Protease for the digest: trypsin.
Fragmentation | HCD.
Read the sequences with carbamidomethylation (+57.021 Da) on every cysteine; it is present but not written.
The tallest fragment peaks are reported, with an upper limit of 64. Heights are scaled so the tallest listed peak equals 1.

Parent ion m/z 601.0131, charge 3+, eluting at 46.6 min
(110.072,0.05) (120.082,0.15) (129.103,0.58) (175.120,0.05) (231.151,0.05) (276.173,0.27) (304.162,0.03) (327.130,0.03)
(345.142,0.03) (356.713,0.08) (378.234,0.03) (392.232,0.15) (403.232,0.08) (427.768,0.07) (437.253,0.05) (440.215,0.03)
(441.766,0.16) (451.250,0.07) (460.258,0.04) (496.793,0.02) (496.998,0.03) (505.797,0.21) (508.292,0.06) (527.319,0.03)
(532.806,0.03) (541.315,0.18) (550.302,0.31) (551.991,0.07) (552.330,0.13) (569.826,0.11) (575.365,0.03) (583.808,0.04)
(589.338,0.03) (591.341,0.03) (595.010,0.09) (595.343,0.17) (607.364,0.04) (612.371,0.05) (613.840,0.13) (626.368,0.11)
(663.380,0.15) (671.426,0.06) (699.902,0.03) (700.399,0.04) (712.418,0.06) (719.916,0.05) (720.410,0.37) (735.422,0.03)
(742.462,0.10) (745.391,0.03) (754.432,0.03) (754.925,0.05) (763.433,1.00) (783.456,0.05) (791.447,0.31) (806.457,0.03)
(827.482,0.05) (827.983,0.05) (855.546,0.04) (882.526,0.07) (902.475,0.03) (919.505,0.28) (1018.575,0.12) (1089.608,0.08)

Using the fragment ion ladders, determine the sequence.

The neutral mass of the precursor (m/z 601.0131, 3+) is 1800.017 Da.

The y-ion series, read from the C-terminus, with a start of 19.018 (water plus a proton):
y1 175.120: +156.102 = R
y2 304.162: +129.042 = E
y3 403.232: +99.070 = V
y4 550.302: +147.070 = F
y5 663.380: +113.078 = L/I
y6 720.410: +57.030 = G
y7 791.447: +71.037 = A
y8 919.505: +128.058 = Q
y9 1018.575: +99.070 = V
y10 1089.608: +71.033 = A
Last y ion to whole peptide (MH+): 711.42 = residues not identified by this step

From a start of one proton (1.007), the b ions read from the N-terminal end:
b2 276.173: +275.166 = a gap that could be F + K
b 575.365: +299.192 = residues not identified by this step
b 712.418: +137.053 = H
b 783.456: +71.038 = A
b 882.526: +99.070 = V

Together the steps give [275.166][299.192]HAVQAGLFVER, with each open stretch written as its mass. Leu and Ile weigh the same, so both are written L.

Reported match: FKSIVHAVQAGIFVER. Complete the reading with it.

The gap of 275.166 is FK, calculated 275.163.
The gap of 299.192 is SIV, calculated 299.185.
Total: 1800.005 Da calculated, 1800.017 Da from the precursor.

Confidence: 0.99
What each peak is:
* 763.43 = y14²⁺
* 720.41 = y6
* 550.30 = y4
* 791.45 = y7
* 919.51 = y8
* 276.17 = b2
* 505.80 = b9²⁺
* 541.32 = b10²⁺
* 595.34 = precursor-NH3³⁺
* 441.77 = b8²⁺
* 120.08 = Imm-F
* 663.38 = y5
* 392.23 = b7²⁺
* 613.84 = y11²⁺
* 552.33 = y15³⁺+i
* 1018.58 = y9
* 569.83 = b11²⁺
* 626.37 = b12²⁺
* 595.01 = precursor-H2O³⁺
* 403.23 = y3
* 356.71 = b6²⁺
* 1089.61 = y10
* 882.53 = b8
* 551.99 = y15³⁺
* 451.25 = y8-H2O²⁺
* 712.42 = b6
* 827.98 = y15²⁺+i
* 719.92 = y13²⁺
* 175.12 = y1
* 754.93 = y14-NH3²⁺
* 827.48 = y15²⁺
* 437.25 = int SIVH
* 783.46 = b7
* 110.07 = Imm-H
* 460.26 = y8²⁺
* 700.40 = b13²⁺+i
* 699.90 = b13²⁺
* 575.37 = b5
* 304.16 = y2
* 902.48 = y8-NH3
* 532.81 = b10-NH3²⁺
* 754.43 = y14-H2O²⁺
* 496.79 = b9-H2O²⁺